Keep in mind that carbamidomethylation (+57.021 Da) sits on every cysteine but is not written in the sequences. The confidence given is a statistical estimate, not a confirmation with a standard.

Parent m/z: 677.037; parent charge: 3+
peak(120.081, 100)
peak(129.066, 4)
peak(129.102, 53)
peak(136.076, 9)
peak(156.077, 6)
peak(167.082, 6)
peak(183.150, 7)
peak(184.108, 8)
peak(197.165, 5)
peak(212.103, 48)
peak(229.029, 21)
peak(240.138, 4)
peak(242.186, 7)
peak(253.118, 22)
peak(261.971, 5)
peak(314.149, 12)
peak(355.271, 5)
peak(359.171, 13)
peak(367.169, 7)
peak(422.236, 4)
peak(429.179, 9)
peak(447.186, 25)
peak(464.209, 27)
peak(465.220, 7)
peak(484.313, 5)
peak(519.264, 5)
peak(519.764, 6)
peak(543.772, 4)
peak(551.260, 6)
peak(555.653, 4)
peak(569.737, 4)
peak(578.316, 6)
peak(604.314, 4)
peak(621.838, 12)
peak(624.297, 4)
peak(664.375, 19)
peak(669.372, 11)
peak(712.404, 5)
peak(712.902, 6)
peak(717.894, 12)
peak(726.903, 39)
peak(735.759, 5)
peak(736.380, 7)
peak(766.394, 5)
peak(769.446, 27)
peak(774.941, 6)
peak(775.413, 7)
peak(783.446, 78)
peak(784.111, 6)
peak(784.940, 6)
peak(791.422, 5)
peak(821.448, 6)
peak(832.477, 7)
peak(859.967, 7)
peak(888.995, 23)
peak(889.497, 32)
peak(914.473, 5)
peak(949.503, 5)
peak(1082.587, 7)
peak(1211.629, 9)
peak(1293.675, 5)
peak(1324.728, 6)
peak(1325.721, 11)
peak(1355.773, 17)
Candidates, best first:
#1 KLLEGEESRISLPLPNFS (99%)
Modifications: none
Theoretical neutral mass: 2028.0892 Da
Protein match: Vimentin (VIM, P08670)
Location: 402-419
Precursor neutral mass: 2028.089 Da
Stretches of unproven order: K1-L2, G5-I10, L12-P13, P15-N16, F17-S18
Peak assignments:
peak(120.081, 100) = imm(F)
peak(129.066, 4) = ?
peak(129.102, 53) = ?
peak(136.076, 9) = ?
peak(156.077, 6) = ?
peak(167.082, 6) = ?
peak(183.150, 7) = ?
peak(184.108, 8) = internal PN-CO
peak(197.165, 5) = ?
peak(212.103, 48) = internal PN
peak(229.029, 21) = ?
peak(240.138, 4) = ?
peak(242.186, 7) = b2
peak(253.118, 22) = y2
peak(261.971, 5) = ?
peak(314.149, 12) = ?
peak(355.271, 5) = b3
peak(359.171, 13) = internal PNF
peak(367.169, 7) = ?
peak(422.236, 4) = internal PLPN
peak(429.179, 9) = ?
peak(447.186, 25) = y4-NH3
peak(464.209, 27) = y4
peak(465.220, 7) = ?
peak(484.313, 5) = b4
peak(519.264, 5) = ?
peak(519.764, 6) = ?
peak(543.772, 4) = ?
peak(551.260, 6) = ?
peak(555.653, 4) = ?
peak(569.737, 4) = ?
peak(578.316, 6) = b10++
peak(604.314, 4) = ?
peak(621.838, 12) = b11++
peak(624.297, 4) = ?
peak(664.375, 19) = ?
peak(669.372, 11) = b12-H2O++
peak(712.404, 5) = ?
peak(712.902, 6) = ?
peak(717.894, 12) = b13-H2O++
peak(726.903, 39) = b13++
peak(735.759, 5) = ?
peak(736.380, 7) = y13-NH3++
peak(766.394, 5) = ?
peak(769.446, 27) = ?
peak(774.941, 6) = b14-NH3++
peak(775.413, 7) = ?
peak(783.446, 78) = b14++
peak(784.111, 6) = ?
peak(784.940, 6) = ?
peak(791.422, 5) = ?
peak(821.448, 6) = ?
peak(832.477, 7) = ?
peak(859.967, 7) = ?
peak(888.995, 23) = b16++
peak(889.497, 32) = b16++ 13C
peak(914.473, 5) = ?
peak(949.503, 5) = ?
peak(1082.587, 7) = ?
peak(1211.629, 9) = ?
peak(1293.675, 5) = ?
peak(1324.728, 6) = ?
peak(1325.721, 11) = ?
peak(1355.773, 17) = ?

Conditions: Sampled organism(s): Homo sapiens. Sample conditions: material: frontal cortex; clinical group: Alzheimer's disease. Peptides were produced with Lys-N as the protease. Instrument: Orbitrap Eclipse (fragmentation by HCD).